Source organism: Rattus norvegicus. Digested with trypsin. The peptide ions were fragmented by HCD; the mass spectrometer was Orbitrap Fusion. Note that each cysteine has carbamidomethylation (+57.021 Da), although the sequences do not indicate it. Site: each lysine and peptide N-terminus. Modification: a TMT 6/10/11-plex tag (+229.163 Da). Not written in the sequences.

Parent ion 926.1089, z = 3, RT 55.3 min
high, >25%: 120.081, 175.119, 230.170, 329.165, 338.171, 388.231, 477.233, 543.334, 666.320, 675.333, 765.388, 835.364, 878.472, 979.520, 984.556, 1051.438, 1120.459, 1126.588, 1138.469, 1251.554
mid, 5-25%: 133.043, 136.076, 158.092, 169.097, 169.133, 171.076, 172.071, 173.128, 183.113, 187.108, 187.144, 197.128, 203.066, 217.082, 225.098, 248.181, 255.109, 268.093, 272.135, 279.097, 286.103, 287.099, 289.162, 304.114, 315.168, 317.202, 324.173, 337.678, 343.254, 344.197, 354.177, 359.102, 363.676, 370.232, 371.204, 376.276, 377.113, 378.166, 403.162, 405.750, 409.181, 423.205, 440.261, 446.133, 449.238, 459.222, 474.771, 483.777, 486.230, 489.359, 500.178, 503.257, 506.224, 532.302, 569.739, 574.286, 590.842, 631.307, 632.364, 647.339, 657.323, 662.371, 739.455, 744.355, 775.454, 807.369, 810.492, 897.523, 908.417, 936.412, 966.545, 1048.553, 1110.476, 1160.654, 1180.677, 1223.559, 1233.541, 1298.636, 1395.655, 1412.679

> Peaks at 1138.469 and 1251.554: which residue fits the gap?
A gap of 113.085 fits leucine or isoleucine (L/I), residue mass 113.084.

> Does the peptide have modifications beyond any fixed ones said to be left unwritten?
No.

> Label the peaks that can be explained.
175.119 y(1)
289.162 y(2)
388.231 y(3)
503.257 y(4)
666.320 y(5)
765.388 y(6)
878.472 y(7)
979.520 y(8)
1126.588 y(9)
1298.636 y(11)
1412.679 y(12)
317.202 b(1)
477.233 b(2)
574.286 b(3)
675.333 b(4)
835.364 b(5)
936.412 b(6)
1051.438 b(7)
1138.469 b(8)
1251.554 b(9)
158.092 y(1)-NH3
272.135 y(2)-NH3
371.204 y(3)-NH3
486.230 y(4)-NH3
1395.655 y(12)-NH3
459.222 b(2)-H2O
657.323 b(4)-H2O
1120.459 b(8)-H2O
1233.541 b(9)-H2O
449.238 a(2)
647.339 a(4)
807.369 a(5)
908.417 a(6)
1110.476 a(8)
1223.559 a(9)
172.071 NG internal
203.066 DS internal
217.082 TD internal
279.097 YD internal
286.103 TDS-H2O internal
287.099 NGD internal
304.114 TDS internal
359.102 CTD-H2O internal
377.113 CTD internal
378.166 VYD internal
120.081 immonium F
133.043 immonium C(cam)
136.076 immonium Y
230.170 intact tag

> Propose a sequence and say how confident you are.
SCPTCTDSLLNGDFTIVYDVNR
Match confidence: secure

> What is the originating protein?
Inter-alpha-trypsin inhibitor heavy chain H3 (Itih3, Q63416), residues 235 to 256.

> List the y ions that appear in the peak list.
y1, y2, y3, y4, y5, y6, y7, y8, y9, y11 and y12.

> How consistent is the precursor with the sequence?
The calculated m/z is 926.1088, so the error is +0.1 ppm.